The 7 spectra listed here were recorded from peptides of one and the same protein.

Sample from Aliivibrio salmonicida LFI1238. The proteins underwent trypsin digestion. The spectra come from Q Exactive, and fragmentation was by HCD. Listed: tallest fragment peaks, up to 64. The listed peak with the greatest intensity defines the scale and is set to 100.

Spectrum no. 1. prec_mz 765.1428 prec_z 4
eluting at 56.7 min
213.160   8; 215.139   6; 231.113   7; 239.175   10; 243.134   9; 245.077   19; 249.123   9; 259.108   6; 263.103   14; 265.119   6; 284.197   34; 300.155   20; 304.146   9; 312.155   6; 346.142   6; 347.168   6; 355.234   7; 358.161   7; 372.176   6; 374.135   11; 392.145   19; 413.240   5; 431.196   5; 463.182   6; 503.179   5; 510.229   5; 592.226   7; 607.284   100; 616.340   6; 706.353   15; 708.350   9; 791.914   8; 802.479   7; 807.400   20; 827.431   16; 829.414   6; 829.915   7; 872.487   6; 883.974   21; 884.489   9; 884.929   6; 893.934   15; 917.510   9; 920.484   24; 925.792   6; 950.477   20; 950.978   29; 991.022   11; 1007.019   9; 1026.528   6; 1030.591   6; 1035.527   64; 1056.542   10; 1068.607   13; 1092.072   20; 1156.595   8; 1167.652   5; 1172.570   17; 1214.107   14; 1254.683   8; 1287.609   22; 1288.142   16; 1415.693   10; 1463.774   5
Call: AIVAEFDELGLLEEIKDHDLTVPYGDR, 99%
What each peak is: 347.168 y3, 510.229 y4, 607.284 y5, 304.146 y5 2+, 706.353 y6, 807.400 y7, 920.484 y8, 1172.570 y10, 1287.609 y11, 1415.693 y12, 708.350 y12 2+, 829.414 y14 2+, 893.934 y15 2+, 950.477 y16 2+, 1007.019 y17 2+, 1092.072 y19 2+, 1156.595 y20 2+, 1214.107 y21 2+, 284.197 b3, 355.234 b4, 884.929 y15-H2O 2+, 1026.528 y18-H2O 2+, 213.160 int. IV, 215.139 int. LT, 243.134 int. EL, 245.077 int. DE, 263.103 int. FD, 300.155 int. VAE, 358.161 int. DEL, 372.176 int. LEE, 374.135 int. EFD-H2O, 392.145 int. EFD, 413.240 int. IVAE, 463.182 int. AEFD, 829.915 y14 2+ iso1, 950.978 y16 2+ iso1

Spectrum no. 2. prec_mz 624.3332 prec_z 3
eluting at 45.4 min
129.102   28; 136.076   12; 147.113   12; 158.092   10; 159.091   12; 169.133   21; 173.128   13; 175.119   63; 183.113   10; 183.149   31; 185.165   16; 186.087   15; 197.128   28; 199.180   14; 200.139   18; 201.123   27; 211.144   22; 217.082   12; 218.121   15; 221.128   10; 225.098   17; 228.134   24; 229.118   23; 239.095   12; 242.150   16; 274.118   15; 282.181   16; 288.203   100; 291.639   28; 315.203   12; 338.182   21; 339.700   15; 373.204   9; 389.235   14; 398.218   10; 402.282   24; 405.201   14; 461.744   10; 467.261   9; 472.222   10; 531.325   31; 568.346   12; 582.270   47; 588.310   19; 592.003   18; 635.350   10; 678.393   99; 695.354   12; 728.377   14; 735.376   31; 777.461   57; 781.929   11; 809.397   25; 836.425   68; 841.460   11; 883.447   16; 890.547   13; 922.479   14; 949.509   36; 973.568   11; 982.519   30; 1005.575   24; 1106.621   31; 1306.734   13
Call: HSLPM(+15.99)INILTFNADIR, 99%
What each peak is: 175.119 y1, 288.203 y2, 588.310 y5, 735.376 y6, 836.425 y7, 949.509 y8, 225.098 b2, 338.182 b3, 218.121 b4 2+, 582.270 b5, 291.639 b5 2+, 695.354 b6, 809.397 b7, 405.201 b7 2+, 922.479 b8, 461.744 b8 2+, 158.092 y1-NH3, 472.222 int. PM(+15.99)IN

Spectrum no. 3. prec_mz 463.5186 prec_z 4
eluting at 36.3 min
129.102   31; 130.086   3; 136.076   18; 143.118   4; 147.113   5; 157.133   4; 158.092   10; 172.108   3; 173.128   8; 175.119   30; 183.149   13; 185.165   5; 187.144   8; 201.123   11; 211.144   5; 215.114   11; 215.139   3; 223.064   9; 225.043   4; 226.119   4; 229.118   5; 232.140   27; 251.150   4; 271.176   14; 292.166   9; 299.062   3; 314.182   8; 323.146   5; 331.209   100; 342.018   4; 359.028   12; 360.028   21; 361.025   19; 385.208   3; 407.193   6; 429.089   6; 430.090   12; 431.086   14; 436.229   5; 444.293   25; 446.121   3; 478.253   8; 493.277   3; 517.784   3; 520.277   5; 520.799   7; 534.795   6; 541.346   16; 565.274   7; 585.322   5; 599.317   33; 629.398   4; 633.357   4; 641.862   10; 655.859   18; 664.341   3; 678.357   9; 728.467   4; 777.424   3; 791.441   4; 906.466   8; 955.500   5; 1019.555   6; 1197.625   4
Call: YKDLIGQHIELPIVGR, 99%
What each peak is: 175.119 y1, 232.140 y2, 331.209 y3, 444.293 y4, 541.346 y5, 271.176 y5 2+, 292.166 b2, 407.193 b3, 520.277 b4, 633.357 b5, 955.500 b8, 478.253 b8 2+, 534.795 b9 2+, 1197.625 b10, 599.317 b10 2+, 655.859 b11 2+, 158.092 y1-NH3, 215.114 y2-NH3, 314.182 y3-NH3, 183.149 int. LP-CO, 201.123 int. DL-CO, 211.144 int. LP, 229.118 int. DL, 251.150 int. HI, 323.146 int. GQH, 436.229 int. IGQH, 493.277 int. HIEL, 136.076 Imm-Y

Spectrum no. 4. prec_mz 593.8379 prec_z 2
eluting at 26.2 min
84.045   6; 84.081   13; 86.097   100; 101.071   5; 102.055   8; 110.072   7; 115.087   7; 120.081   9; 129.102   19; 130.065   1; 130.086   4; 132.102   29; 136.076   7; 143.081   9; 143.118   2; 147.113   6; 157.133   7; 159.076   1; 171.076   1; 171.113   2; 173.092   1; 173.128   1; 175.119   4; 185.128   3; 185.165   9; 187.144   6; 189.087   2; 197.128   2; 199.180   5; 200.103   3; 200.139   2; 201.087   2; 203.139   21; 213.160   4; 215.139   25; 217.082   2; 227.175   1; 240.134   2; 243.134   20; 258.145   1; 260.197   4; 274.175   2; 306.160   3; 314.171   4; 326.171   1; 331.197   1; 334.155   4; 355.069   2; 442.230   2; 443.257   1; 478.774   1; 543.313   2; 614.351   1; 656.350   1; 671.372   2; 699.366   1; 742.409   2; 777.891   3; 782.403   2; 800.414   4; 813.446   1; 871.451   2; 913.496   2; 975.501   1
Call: LEAQKETIAAL, 99%
What each peak is: 132.102 y1, 203.139 y2, 274.175 y3, 243.134 b2, 314.171 b3, 442.230 b4, 699.366 b6, 800.414 b7, 913.496 b8, 185.128 y2-H2O, 782.403 b7-H2O, 215.139 a2, 671.372 a6, 115.087 int. AA-CO, 143.081 int. AA, 173.092 int. EA-CO, 200.103 int. AQ, 201.087 int. EA, 240.134 int. KE-H2O, 258.145 int. KE, 84.045 Imm-E-H2O, 84.081 Imm-K-NH3, 86.097 Imm-L/I, 101.071 Imm-Q, 102.055 Imm-E

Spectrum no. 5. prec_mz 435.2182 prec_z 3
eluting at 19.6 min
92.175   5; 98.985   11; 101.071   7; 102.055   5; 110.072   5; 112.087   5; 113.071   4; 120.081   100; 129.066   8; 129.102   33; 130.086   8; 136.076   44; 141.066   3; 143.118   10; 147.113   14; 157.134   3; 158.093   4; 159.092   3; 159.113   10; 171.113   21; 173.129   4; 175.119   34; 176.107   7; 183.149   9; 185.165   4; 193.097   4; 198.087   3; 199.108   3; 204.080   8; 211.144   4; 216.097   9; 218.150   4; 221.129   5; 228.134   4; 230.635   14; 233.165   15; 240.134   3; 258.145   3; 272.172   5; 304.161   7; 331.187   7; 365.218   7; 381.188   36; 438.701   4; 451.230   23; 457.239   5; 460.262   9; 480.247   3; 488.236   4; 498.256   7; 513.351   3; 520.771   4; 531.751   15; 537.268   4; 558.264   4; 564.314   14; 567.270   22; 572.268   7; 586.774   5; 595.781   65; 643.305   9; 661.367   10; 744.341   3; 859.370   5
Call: LGASVDWDRER, 99%
What each peak is: 175.119 y1, 304.161 y2, 460.262 y3, 230.635 y3 2+, 381.188 y5 2+, 438.701 y6 2+, 488.236 y7 2+, 531.751 y8 2+, 567.270 y9 2+, 595.781 y10 2+, 171.113 b2, 158.093 y1-NH3, 558.264 y4-NH3, 744.341 y5-NH3, 859.370 y6-NH3, 586.774 y10-H2O 2+, 143.118 a2, 198.087 int. GAS-H2O, 216.097 int. GAS, 240.134 int. ASV-H2O, 258.145 int. ASV, 102.055 Imm-E, 112.087 Imm-R-NH3, 159.092 Imm-W

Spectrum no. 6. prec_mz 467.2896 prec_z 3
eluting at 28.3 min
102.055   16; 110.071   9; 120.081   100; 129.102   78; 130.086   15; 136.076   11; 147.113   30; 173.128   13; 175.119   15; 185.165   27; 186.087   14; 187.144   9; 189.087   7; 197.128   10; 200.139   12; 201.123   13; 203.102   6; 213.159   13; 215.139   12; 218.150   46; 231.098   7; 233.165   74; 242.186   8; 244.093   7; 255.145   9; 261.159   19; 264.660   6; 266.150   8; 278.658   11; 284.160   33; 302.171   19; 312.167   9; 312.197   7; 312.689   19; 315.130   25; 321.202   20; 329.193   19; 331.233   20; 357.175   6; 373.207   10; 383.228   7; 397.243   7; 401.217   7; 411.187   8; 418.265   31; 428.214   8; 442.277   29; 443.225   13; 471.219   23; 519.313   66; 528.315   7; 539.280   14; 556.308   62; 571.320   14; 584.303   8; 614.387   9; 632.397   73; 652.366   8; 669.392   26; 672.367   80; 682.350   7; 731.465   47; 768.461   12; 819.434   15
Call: IKANEIVLTSLAK, 99%
What each peak is: 147.113 y1, 218.150 y2, 331.233 y3, 418.265 y4, 519.313 y5, 632.397 y6, 731.465 y7, 242.186 b2, 556.308 b5, 278.658 b5 2+, 669.392 b6, 768.461 b7, 129.102 y1-H2O, 130.086 y1-NH3, 200.139 y2-H2O, 201.123 y2-NH3, 614.387 y6-H2O, 539.280 b5-NH3, 652.366 b6-NH3, 528.315 a5, 284.160 int. LTS-H2O, 302.171 int. LTS, 315.130 int. ANE, 357.175 int. NEI, 373.207 int. TSLA, 428.214 int. ANEI, 443.225 int. KANE, 102.055 Imm-E
Apparently also in the isolation window: LFTELGPR, charge 2, m/z 466.76; its peaks: 175.119 y1, 261.159 b2, 329.193 y3, 442.277 y4, 571.320 y5, 672.367 y6, 819.434 y7

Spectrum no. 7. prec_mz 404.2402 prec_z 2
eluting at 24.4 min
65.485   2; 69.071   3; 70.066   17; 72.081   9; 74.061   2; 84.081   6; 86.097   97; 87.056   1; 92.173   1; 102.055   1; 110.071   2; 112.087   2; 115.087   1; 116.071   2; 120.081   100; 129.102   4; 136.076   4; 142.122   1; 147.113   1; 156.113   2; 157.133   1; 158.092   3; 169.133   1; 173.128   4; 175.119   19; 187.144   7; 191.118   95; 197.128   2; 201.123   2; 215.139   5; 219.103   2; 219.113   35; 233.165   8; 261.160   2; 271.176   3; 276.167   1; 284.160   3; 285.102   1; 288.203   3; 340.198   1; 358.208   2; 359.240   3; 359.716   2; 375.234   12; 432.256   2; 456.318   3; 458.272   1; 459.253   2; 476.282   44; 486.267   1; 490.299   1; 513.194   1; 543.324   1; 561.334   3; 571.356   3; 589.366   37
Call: AFITSIR, 99%
What each peak is: 175.119 y1, 288.203 y2, 375.234 y3, 476.282 y4, 589.366 y5, 219.113 b2, 158.092 y1-NH3, 271.176 y2-NH3, 358.208 y3-NH3, 458.272 y4-H2O, 459.253 y4-NH3, 571.356 y5-H2O, 359.716 y6-H2O 2+, 191.118 a2, 173.128 int. SI-CO, 187.144 int. IT-CO, 197.128 int. IT-H2O, 201.123 int. SI, 215.139 int. IT, 233.165 int. FI-CO, 261.160 int. FI, 74.061 Imm-T, 86.097 Imm-L/I, 112.087 Imm-R-NH3, 120.081 Imm-F

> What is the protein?
Valine--tRNA ligase (valS, B6EMT0).

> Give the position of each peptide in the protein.
LGASVDWDRER (132-142), YKDLIGQHIELPIVGR (242-257), HSLPMINILTFNADIR (293-308), AIVAEFDELGLLEEIKDHDLTVPYGDR (343-369), AFITSIR (804-810), IKANEIVLTSLAK (839-851), LEAQKETIAAL (943-953).

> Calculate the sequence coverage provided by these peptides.
101 out of 953 residues (11%).